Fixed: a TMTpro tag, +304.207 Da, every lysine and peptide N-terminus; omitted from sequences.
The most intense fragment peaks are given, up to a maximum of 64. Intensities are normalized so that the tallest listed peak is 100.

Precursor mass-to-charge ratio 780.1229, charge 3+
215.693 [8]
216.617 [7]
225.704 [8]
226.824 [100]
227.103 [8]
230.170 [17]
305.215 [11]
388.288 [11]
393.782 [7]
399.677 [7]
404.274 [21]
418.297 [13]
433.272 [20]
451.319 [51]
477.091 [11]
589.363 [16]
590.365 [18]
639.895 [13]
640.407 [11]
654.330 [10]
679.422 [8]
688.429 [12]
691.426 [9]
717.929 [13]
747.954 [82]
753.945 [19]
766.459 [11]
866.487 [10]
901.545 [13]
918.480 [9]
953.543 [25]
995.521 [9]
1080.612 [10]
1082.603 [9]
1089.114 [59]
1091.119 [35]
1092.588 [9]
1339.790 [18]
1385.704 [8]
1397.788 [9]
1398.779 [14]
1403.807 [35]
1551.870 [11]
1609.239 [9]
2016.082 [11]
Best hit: QGVVVNIEATTDSIRK (high, 90%)
Modifications: only the fixed ones; Molecular formula: C89[13C]14H178N24[15N]4O32; Precursor mass error: -1.9 ppm; Matched intensity: 25%; Cleavages seen: 7 of 15; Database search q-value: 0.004; Taxon: Bdellovibrio bacteriovorus; Measured neutral mass: 2337.347 Da
Interpreted peaks:
mz,ion
451.319,y1
404.274,y4^2
1551.870,y11
953.543,y15^2
433.272,b1
589.363,b3
688.429,b4
901.545,b6
866.487,y13-H2O^2
1398.779,b11-H2O
305.215,whole tag

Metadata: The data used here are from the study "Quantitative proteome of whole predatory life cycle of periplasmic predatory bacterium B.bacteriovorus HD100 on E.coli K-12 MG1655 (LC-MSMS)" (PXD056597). Sample from Bdellovibrio bacteriovorus HD100. Experimental condition: strain: HD100 and K-12 MG1655; material: cell pellet; genotype: wild type; medium: Ca/HEPES buffer. The proteins underwent trypsin digestion. The instrument in this experiment was Orbitrap Fusion Lumos.